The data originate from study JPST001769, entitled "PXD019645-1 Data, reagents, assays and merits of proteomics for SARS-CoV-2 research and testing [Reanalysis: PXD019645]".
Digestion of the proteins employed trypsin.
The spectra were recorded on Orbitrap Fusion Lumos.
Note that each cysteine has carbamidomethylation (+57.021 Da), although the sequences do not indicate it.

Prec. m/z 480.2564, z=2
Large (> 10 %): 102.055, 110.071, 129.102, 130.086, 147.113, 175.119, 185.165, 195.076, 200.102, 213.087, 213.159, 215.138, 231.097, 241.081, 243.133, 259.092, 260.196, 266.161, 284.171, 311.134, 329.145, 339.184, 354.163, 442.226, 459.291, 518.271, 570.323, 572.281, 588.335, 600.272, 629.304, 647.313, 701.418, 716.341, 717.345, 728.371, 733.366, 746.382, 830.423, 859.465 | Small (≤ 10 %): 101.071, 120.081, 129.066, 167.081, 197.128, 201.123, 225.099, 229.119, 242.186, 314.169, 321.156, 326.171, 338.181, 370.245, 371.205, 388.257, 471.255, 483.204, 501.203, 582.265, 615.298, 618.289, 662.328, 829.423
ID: EEIEAQIK
ID confidence: 0.35
Not ruled out: EELEAQLK (0.30); EEIEAQLK (0.30)
Mass alone cannot separate the I and L versions.
Observed mass: 958.498 Da
Assigned peaks for the leading candidate: 147.113 is y1 | 260.196 is y2 | 388.257 is y3 | 459.291 is y4 | 588.335 is y5 | 701.418 is y6 | 259.092 is b2 | 129.102 is y1-H2O | 130.086 is y1-NH3 | 242.186 is y2-H2O | 370.245 is y3-H2O | 570.323 is y5-H2O | 241.081 is b2-H2O | 354.163 is b3-H2O | 483.204 is b4-H2O | 102.055 is a1 | 231.097 is a2 | 471.255 is prec-H2O++ | 311.134 is int EAQ-H2O | 314.169 is int IEA | 329.145 is int EAQ | 442.226 is int IEAQ | 101.071 is immonium Q